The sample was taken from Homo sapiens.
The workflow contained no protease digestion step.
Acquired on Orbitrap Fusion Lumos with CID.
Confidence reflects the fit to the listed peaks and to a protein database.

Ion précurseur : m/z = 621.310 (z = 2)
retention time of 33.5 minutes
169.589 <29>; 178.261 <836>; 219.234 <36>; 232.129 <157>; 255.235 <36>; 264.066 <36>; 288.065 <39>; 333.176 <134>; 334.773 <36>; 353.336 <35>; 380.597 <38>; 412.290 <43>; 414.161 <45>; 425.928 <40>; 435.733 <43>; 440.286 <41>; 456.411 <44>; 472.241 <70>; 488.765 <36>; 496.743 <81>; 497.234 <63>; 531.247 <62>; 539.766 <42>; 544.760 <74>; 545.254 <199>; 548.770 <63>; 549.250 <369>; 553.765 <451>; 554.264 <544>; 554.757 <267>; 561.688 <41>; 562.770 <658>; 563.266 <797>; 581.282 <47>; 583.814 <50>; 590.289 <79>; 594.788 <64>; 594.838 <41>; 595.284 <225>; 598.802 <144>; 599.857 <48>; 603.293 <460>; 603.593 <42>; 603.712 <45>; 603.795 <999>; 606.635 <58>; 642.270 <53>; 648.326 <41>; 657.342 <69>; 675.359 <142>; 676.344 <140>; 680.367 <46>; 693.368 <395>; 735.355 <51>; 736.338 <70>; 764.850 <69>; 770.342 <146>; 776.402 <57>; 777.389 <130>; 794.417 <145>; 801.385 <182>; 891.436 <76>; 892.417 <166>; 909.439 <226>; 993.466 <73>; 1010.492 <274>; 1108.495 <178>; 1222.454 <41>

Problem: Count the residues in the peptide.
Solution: It has 11 residues.

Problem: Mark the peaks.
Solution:
232.129	y2
333.176	y3
496.743	b9-H2O++
497.234	b9-NH3++
531.247	y5-H2O
548.770	y10-NH3++
549.250	y5
553.765	b10-H2O++
554.264	b10-NH3++
562.770	b10++
648.326	y6
675.359	b6-H2O
676.344	b6-NH3
693.368	b6
735.355	y7
776.402	b7-H2O
777.389	b7-NH3
794.417	b7
891.436	b8-H2O
892.417	b8-NH3
909.439	b8
993.466	b9-NH3
1010.492	b9

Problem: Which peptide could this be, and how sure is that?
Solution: QIHQSVTDTNV
Reliability: firm, 99%

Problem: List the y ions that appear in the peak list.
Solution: y2, y3, y5, y6 and y7.